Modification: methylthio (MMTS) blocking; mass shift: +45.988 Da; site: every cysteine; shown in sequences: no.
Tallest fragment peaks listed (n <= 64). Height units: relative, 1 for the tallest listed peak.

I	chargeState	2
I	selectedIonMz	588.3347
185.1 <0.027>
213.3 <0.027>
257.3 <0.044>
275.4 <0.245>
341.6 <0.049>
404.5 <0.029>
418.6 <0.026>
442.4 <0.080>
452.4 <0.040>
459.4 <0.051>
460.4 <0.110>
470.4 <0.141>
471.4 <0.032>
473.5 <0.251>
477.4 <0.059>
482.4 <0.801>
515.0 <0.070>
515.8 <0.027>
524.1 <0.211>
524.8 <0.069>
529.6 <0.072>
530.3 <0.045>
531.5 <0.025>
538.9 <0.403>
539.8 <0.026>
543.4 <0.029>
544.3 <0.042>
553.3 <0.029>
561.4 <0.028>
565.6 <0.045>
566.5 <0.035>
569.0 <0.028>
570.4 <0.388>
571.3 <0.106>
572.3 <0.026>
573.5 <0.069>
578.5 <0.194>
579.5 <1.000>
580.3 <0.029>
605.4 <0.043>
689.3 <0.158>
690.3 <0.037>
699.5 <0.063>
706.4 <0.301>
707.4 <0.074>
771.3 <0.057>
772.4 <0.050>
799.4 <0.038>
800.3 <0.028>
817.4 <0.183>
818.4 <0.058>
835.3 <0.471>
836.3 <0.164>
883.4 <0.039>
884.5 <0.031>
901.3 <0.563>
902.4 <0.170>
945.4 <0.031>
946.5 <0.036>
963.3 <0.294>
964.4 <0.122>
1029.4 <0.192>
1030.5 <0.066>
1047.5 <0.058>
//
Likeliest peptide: VLKETQSDKK
Reliability: very strong, 99%
Other candidates: none
Intensity explained: 73%
Backbone bonds with an ion: 8 of 9
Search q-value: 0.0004
Protein's organism: Bemisia tabaci
Observed mass: 1174.655 Da
Matched peaks: {"185.1": "a2", "213.3": "b2", "275.4": "y2", "442.4": "a4 or b8-H2O++", "470.4": "b4", "471.4": "b4 iso1", "473.5": "y8-H2O++", "477.4": "y4", "482.4": "y8++", "538.9": "y9++", "553.3": "b5-H2O", "579.5": "precursor-H2O++", "605.4": "y5", "689.3": "y6-NH3", "690.3": "y6-NH3 iso1", "699.5": "b6", "706.4": "y6", "707.4": "y6 iso1", "817.4": "y7-H2O", "835.3": "y7", "836.3": "y7 iso1", "883.4": "b8-H2O", "901.3": "b8", "902.4": "b8 iso1", "945.4": "y8-H2O", "946.5": "y8-NH3", "963.3": "y8", "964.4": "y8 iso1", "1029.4": "b9", "1030.5": "b9 iso1"}

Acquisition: Sampled organism(s): Bemisia tabaci. Sample conditions: material: whole adult insects; medium: cotton seedlings. Proteins were cut into peptides with trypsin. Which instrument? LTQ Orbitrap Velos. Fragment tolerance: 0.5 m/z.